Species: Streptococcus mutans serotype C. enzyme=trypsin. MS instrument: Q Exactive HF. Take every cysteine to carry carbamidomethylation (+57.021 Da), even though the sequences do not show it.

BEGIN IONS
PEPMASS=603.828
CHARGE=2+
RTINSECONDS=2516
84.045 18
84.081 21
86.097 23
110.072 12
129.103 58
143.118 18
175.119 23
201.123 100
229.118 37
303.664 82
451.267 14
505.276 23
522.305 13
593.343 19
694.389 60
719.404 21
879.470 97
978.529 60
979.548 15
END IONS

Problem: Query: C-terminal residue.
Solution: Arginine, R.

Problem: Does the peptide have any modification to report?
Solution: No, none to report.

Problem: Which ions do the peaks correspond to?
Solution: {"175.119": "y_1", "451.267": "y_3", "522.305": "y_4", "593.343": "y_5", "694.389": "y_6", "879.470": "y_8", "978.529": "y_9", "229.118": "b_2", "505.276": "y_4-NH3", "201.123": "a_2", "84.045": "Imm-E-H2O", "86.097": "Imm-L/I"}

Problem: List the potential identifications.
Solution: EVVGQTAAYIR 99%

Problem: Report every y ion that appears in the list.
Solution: y1, y3, y4, y5, y6, y8 and y9.

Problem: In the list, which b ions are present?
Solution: b2.